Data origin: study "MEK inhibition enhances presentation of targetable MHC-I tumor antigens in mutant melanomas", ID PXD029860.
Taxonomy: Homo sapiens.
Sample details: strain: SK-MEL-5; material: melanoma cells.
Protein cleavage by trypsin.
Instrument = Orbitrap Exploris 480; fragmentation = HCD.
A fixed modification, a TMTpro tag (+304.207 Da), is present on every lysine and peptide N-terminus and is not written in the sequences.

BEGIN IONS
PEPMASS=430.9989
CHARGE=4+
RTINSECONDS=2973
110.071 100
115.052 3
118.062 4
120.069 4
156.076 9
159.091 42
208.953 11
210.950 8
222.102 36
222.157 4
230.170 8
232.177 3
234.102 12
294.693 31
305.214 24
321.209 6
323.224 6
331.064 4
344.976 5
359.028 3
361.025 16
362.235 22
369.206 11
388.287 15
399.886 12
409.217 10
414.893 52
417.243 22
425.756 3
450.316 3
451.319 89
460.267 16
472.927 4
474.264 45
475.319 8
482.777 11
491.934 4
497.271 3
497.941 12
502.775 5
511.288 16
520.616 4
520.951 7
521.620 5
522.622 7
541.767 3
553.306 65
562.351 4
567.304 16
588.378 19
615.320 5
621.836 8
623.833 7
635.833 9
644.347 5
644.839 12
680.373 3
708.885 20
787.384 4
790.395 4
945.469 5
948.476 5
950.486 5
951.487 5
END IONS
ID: GISRDNWHK (almost certain, 99%)
Modified residues: only the fixed ones; Chemical formula: C64[13C]14H123N19[15N]4O20; Mass error: -0.1 ppm; Precursor neutral mass: 1719.966 Da; Order not shown by the fragments: R4-D5
Peak identities: y1 (451.319), y2 (588.378), y2(2+) (294.693), y7(2+) (623.833), y8(2+) (680.373), b1 (362.235), b2 (475.319), b3 (562.351), b5(2+) (417.243), b6(2+) (474.264), b7(2+) (567.304), b8(2+) (635.833), y7-NH3(2+) (615.320), imm. H (110.071), imm. W (159.091), intact tag (305.214)